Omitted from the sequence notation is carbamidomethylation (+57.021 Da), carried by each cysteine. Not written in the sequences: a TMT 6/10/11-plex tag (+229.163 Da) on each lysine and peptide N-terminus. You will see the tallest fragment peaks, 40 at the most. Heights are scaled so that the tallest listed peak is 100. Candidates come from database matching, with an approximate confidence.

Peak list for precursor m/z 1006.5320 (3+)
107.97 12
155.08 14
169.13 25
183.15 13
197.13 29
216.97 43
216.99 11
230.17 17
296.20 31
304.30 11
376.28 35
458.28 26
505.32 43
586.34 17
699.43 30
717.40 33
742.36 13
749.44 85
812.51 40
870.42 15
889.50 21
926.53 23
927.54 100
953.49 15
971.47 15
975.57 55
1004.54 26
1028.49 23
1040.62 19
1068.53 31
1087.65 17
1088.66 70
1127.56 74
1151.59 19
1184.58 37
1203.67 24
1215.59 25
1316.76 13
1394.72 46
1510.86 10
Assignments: 376.28 -> y1 +K, 505.32 -> y2 +E, 749.44 -> y4 +PF, 953.49 -> y6 +GM[+15.9949], 1068.53 -> y7 +N[+0.9840], 1215.59 -> y8 +F, 742.36 -> b4, 870.42 -> b5 +Q, 971.47 -> b6 +T, 1028.49 -> b7 +G, 1127.56 -> b8 +V, 1184.58 -> b9 +G, 1394.72 -> b11 +PL, 889.50 -> y6-CH4SO, 1151.59 -> y8-CH4SO, 296.20 -> internal PVV, 230.17 -> cleaved tag
Putative peptide: GYYEQTGVGPLPVVLFN[+0.9840]GM[+15.9949]PFEK
Match confidence: confident
Alternative assignments: none found
Monoisotopic mass: 3016.5662 Da; Explained intensity: 45%; Bonds covered: 13 of 22; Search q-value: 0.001; Neutral mass: 3016.574 Da

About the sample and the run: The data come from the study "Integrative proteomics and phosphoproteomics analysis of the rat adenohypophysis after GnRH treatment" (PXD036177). The sample under study is from Rattus norvegicus. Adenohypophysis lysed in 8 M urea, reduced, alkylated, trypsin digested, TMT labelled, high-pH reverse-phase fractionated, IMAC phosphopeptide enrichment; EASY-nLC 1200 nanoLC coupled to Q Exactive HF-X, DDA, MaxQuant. Sample conditions: material: adenohypophysis; multiplexed conditions: negative control and GnRH (gonadorelin) treated. Proteins were cut into peptides with trypsin. Fragmentation method: HCD.